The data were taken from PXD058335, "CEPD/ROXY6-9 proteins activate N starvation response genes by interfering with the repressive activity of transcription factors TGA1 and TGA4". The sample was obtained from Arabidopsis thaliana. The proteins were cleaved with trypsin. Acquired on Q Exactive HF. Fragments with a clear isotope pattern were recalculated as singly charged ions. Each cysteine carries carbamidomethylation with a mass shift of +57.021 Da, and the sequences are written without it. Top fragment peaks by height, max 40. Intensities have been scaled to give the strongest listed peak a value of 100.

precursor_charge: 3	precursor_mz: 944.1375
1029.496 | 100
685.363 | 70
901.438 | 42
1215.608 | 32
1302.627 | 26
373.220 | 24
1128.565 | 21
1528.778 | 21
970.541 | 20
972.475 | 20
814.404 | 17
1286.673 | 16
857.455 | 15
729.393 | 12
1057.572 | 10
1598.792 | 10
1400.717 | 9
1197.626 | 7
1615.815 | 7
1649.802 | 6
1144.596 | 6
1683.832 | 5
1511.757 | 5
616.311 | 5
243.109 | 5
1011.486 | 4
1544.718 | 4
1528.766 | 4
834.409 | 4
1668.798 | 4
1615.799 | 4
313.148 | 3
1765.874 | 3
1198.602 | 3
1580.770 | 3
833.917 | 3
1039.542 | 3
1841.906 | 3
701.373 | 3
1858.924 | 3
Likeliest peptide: KIDMQLQLSSAANQSSVGASEPSQPTR
Probability correct: 0.99
Chemical formula: C116H196N36O44S
Monoisotopic mass: 2829.3927 Da
Explained intensity: 93%
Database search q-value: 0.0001
Protein match: Polyadenylation and cleavage factor homolog 4 (PCFS4, Q0WPF2)
Taxon: Arabidopsis thaliana
Observed mass: 2829.391 Da
Peak annotations: internal NQ 243.109 | internal PSQ 313.148 | y3+ 373.220 | b5+ 616.311 | y6+ 685.363 | b6+ 729.393 | y7+ 814.404 | b7+ 857.455 | y8+ 901.438 | b8+ 970.541 | y9+ 972.475 | y10-H2O+ 1011.486 | y10+ 1029.496 | b9+ 1057.572 | y11+ 1128.565 | b10+ 1144.596 | b11-H2O+ 1197.626 | b11-NH3+ 1198.602 | y12+ 1215.608 | b12+ 1286.673 | y13+ 1302.627 | b13+ 1400.717 | b14-NH3+ 1511.757 | b14+ 1528.778 | y15+ 1544.718 | b15-NH3+ 1598.792 | b15+ 1615.815 | y17-H2O+ 1668.798 | b18-NH3+ 1841.906 | b18+ 1858.924